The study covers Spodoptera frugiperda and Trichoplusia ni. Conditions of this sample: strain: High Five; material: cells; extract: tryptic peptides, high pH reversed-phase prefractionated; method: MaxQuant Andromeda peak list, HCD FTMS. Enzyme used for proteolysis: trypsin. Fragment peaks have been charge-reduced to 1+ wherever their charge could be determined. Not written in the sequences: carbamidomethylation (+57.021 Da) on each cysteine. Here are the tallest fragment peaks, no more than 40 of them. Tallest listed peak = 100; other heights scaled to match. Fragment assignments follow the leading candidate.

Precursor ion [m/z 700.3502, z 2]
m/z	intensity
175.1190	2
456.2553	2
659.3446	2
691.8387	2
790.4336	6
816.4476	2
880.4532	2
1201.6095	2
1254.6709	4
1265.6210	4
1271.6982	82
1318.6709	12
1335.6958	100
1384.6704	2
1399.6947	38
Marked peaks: 175.1190 -> y1, 456.2553 -> b4, 691.8387 -> parent-NH3(2+), 1399.6947 -> parent
Putative IDs:
#1 VAERPQHM[Oxidation]LM[Oxidation]R 0.60
#2 something unlisted 0.40